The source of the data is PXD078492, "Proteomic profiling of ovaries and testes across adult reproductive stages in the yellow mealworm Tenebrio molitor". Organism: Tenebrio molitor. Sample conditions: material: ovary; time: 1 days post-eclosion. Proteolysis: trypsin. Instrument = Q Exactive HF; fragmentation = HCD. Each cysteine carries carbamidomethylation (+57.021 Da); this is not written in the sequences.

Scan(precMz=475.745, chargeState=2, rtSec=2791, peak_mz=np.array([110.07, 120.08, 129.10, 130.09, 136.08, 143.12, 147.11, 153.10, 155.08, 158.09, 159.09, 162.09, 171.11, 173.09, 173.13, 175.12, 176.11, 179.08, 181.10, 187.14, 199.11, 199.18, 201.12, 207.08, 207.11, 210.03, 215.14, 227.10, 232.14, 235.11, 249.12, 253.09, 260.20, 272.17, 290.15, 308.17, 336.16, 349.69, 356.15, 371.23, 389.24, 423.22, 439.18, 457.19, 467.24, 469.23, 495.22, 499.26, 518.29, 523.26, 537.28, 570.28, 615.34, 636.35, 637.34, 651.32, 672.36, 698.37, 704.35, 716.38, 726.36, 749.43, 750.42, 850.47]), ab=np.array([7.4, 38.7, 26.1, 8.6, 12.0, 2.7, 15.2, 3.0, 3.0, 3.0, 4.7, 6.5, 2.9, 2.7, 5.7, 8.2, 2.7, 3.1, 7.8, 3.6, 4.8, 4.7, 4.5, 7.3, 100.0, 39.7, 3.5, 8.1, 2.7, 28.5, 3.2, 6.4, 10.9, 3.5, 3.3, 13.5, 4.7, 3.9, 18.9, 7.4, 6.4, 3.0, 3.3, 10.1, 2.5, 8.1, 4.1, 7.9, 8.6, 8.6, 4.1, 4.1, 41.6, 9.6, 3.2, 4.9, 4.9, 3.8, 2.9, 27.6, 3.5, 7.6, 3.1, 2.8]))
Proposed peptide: SFTPEELK
Conf.: 99%
Competing matches: -
Molecular formula: C43H67N9O15 | Monoisotopic mass: 949.4757 Da | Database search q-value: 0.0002 | Taxon: Tenebrio molitor | Residues the ladder does not order: S1-F2
What each peak is:
120.08  imm F
129.10  y1-H2O
130.09  y1-NH3
147.11  y1
171.11  int(TP-CO)
181.10  int(TP-H2O)
199.11  int(TP)
207.11  a2
227.10  int(PE)
235.11  b2
249.12  int(FT)
260.20  y2
308.17  y5^2
336.16  b3
349.69  y6-H2O^2
356.15  int(PEE)
371.23  y3-H2O
389.24  y3
423.22  y7-H2O^2
457.19  int(TPEE)
467.24  precursor-NH3^2
469.23  int(PEEL)
518.29  y4
615.34  y5
698.37  y6-H2O
716.38  y6